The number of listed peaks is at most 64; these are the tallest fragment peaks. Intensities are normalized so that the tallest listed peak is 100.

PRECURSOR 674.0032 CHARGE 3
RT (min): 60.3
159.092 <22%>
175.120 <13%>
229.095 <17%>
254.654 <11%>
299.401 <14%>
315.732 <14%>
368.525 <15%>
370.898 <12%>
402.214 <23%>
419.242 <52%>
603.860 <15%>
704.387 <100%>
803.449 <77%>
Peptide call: NNSPYEIENGVVWVPFR (0.90)
Mods: none | Elemental formula: C93H134N24O27 | Calculated monoisotopic mass: 2018.9850 Da | Share of listed intensity explained: 79% | Backbone bonds with an ion: 5 of 16 | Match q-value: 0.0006 | Source protein: Fibrinogen alpha chain (Fga, E9PV24) | Position in protein: 754-770 | Measured neutral mass: 2018.988 Da
Fragment ions:
m/z 704.387: y(5)
m/z 803.449: y(6)
m/z 419.242: y(3)
m/z 402.214: y(3)-NH3
m/z 159.092: imm(W)
m/z 229.095: b(2)
m/z 175.120: y(1)

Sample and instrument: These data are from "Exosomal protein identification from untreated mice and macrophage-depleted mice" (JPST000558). Organism: Mus musculus. Sample conditions: material: plasma-derived exosomes; treatment: macrophage depletion. Peptides were generated by digestion with trypsin. Acquisition was done on Q Exactive.